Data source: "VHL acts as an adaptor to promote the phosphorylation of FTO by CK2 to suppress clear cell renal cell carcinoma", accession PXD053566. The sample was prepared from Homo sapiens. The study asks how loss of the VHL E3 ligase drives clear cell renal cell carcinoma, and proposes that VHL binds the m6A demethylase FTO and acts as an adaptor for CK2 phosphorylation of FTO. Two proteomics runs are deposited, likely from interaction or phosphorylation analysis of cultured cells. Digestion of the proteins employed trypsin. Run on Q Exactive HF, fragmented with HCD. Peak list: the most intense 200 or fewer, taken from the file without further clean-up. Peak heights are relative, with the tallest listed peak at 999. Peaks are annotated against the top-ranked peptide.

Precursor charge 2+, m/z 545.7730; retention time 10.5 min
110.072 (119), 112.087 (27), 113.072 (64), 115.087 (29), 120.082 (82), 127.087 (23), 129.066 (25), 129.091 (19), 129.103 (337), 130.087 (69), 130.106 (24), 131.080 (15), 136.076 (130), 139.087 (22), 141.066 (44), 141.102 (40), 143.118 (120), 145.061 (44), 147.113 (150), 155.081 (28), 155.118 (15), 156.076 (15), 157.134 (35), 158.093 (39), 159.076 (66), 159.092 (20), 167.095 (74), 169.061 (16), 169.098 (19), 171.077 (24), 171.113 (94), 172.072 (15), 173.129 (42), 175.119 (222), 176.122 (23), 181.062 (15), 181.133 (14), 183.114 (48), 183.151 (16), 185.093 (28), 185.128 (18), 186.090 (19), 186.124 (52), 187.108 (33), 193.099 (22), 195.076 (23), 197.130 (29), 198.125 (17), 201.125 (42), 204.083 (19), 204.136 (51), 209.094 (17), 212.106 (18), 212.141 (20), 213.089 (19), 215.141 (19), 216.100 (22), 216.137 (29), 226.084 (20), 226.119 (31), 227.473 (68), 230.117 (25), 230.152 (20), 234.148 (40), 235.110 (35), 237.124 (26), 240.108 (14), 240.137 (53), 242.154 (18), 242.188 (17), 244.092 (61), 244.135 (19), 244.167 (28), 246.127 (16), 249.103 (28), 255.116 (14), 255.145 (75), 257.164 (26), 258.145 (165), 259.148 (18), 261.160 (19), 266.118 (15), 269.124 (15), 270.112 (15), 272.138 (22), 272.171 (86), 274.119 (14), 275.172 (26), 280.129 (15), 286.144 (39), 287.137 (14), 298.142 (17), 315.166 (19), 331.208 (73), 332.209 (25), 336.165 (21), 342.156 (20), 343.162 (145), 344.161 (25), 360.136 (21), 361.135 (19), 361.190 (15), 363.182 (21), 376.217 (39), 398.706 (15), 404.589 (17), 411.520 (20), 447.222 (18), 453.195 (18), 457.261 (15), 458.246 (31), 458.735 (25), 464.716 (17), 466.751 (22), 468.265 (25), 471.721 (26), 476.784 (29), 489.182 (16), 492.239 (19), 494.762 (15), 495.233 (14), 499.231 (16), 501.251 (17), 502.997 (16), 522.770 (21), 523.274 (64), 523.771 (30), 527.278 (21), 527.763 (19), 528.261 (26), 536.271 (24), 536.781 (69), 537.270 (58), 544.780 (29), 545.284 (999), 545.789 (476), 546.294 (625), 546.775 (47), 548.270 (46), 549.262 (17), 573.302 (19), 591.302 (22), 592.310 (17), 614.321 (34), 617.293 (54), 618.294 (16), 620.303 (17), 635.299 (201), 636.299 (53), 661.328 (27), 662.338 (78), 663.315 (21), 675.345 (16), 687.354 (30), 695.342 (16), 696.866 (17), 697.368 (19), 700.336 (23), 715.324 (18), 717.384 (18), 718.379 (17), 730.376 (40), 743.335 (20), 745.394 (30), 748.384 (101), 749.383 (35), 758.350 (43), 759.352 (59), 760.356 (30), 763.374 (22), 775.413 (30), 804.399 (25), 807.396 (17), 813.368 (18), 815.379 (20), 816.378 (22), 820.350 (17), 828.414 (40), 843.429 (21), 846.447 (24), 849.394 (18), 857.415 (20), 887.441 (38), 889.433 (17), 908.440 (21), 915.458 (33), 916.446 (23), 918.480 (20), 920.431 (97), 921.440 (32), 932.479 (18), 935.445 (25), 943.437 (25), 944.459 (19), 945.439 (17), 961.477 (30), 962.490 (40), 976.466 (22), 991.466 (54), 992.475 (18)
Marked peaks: [(147.113, "y1 +K"), (275.172, "y2 +Q"), (376.217, "y3 +T"), (548.270, "y5 +GD"), (635.299, "y6 +S"), (748.384, "y7 +I"), (920.431, "y8 +D[+57.0215]"), (991.466, "y9 +A"), (171.113, "b2 +VA"), (343.162, "b3 +D[+57.0215]"), (715.324, "b7"), (816.378, "b8 +T"), (129.103, "y1-H2O"), (130.087, "y1-NH3"), (258.145, "y2-NH3"), (617.293, "y6-H2O"), (730.376, "y7-H2O"), (143.118, "a2"), (315.166, "a3"), (537.270, "prec-NH3²⁺"), (361.135, "internal SGDT"), (130.106, "y1-H2O+i"), (259.148, "y2-NH3+i"), (618.294, "y6-H2O+i"), (636.299, "y6+i"), (749.383, "y7+i"), (921.440, "y8+i"), (992.475, "y9+i")]
Likeliest peptide: VAD[+57.0215]ISGDTQK
Estimated confidence: good
Calculated mass: 1089.5302 Da; Error: +1.1 ppm; Share of listed intensity explained: 23%; Protein: Staphylococcal nuclease domain-containing protein 1 (SND1, Q7KZF4); Position in protein: 504-513; Protein's organism: Homo sapiens; Residues the ladder does not order: G6-D7